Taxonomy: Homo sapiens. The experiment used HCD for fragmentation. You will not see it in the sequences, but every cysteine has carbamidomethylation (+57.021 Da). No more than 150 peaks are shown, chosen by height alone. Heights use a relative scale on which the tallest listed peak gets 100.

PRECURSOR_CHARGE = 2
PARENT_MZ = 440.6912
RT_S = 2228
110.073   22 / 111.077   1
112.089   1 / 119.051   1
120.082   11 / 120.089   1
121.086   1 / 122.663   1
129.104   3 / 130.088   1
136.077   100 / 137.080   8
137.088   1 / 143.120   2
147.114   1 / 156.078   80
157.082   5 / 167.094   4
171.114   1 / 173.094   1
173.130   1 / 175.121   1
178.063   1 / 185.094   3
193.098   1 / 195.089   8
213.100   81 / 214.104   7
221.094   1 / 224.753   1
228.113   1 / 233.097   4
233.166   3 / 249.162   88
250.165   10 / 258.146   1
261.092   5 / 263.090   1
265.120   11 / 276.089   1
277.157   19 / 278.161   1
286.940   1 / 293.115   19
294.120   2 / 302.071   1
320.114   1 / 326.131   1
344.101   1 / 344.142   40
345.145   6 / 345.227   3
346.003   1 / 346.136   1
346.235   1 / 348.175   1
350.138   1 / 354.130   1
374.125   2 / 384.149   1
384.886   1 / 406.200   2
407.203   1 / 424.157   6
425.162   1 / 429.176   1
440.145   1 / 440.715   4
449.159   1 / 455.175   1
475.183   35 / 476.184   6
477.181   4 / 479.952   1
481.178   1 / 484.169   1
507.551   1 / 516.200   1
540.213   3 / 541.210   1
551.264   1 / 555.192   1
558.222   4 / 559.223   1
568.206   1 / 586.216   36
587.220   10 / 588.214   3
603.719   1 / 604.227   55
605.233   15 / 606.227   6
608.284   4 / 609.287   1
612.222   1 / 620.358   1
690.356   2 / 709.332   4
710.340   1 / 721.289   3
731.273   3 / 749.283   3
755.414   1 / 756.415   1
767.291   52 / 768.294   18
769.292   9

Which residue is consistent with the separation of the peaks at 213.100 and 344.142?
The two peaks differ by 131.042; this matches methionine (M), residue mass 131.040.

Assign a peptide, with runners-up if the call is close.
IYEMMGH
P(correct): 99%
Other candidates: none

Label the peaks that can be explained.
110.07 Imm-H, 111.08 Imm-H 13C, 136.08 Imm-Y, 137.08 Imm-Y 13C, 156.08 y1, 157.08 y1 13C, 195.09 y2-H2O, 213.10 y2, 214.10 y2 13C, 233.10 int(EM-CO), 249.16 a2, 250.17 a2 13C, 261.09 int(EM), 263.09 int(MM), 265.12 int(YE-CO), 277.16 b2, 278.16 b2 13C, 293.12 int(YE), 294.12 int(YE) 13C, 320.11 int(MMG), 326.13 y3-H2O, 344.14 y3, 345.15 y3 13C, 384.15 y6++, 406.20 b3, 407.20 b3 13C, 424.16 int(YEM), 425.16 int(YEM) 13C, 449.16 int(EMMG), 475.18 y4, 476.18 y4 13C, 586.22 y5-H2O, 587.22 y5-H2O 13C, 604.23 y5, 605.23 y5 13C, 749.28 y6-H2O, 767.29 y6, 768.29 y6 13C, 769.29 y6 13C2

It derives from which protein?
UDP-GalNAc:beta-1,3-N-acetylgalactosaminyltransferase 1 (B3GALNT1, O75752), residues 253 to 259.

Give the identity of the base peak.
mz=136.077; ion=Imm-Y; description=the immonium ion of tyrosine